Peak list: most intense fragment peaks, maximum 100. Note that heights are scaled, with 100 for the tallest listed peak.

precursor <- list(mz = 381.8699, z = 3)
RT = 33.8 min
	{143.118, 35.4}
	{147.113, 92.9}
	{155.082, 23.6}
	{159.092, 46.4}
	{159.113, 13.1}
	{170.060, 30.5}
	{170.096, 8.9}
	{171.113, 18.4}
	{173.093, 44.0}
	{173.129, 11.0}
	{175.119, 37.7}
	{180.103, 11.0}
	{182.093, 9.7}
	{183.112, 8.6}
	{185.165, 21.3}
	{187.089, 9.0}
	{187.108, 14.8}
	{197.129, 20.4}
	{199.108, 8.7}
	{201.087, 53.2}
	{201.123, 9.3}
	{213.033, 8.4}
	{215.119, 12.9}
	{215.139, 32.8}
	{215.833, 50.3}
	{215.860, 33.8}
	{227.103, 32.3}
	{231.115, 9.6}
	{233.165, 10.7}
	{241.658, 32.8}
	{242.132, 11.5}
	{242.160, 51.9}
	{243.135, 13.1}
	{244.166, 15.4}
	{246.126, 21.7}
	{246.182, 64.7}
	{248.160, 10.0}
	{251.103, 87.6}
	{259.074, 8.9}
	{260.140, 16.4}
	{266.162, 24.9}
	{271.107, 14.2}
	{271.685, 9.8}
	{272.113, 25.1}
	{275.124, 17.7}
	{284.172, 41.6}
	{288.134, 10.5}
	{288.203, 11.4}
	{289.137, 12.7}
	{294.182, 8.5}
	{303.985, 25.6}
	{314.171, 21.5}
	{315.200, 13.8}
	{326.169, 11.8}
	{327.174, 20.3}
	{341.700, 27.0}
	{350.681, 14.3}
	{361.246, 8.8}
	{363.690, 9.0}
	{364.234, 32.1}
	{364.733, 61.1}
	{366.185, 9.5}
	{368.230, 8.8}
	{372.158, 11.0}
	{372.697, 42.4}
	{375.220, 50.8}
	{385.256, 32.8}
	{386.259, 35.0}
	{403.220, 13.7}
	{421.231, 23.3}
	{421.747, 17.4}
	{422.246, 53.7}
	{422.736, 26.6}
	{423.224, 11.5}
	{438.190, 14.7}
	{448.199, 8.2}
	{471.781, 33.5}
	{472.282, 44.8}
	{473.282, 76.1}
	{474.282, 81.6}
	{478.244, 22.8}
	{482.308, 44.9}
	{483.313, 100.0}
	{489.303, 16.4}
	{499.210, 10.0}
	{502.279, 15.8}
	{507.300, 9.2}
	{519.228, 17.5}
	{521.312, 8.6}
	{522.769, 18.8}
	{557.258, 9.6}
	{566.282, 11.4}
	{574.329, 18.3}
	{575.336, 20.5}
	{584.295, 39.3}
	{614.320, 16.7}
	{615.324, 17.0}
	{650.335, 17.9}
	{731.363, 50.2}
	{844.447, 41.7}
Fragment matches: 147.113 (y1); 284.172 (y2); 421.231 (y3); 584.295 (y4); 731.363 (y5); 366.185 (y5++); 844.447 (y6); 522.769 (y8++); 171.113 (b2); 266.162 (y2-H2O); 403.220 (y3-H2O); 566.282 (y4-H2O); 478.244 (y7-H2O++); 143.118 (a2)
Shortlist: {"VAELFYHHK": "99%"}
Molecular formula: C55H78N14O13 | Monoisotopic mass: 1142.5873 Da | Share of listed intensity explained: 17% | Protein match: UDP-glucose ceramide glucosyltransferase-like 1 (UGGT2, A0AAA9RVW3) | Location: 500-508 | Organism: Bos taurus

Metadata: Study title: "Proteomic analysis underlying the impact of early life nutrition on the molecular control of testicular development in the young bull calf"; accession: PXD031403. The sample was taken from Bos taurus. Experimental condition: material: testes parenchyma. Digestion was done with trypsin. MS2 spectra: HCD, acquired on Q Exactive.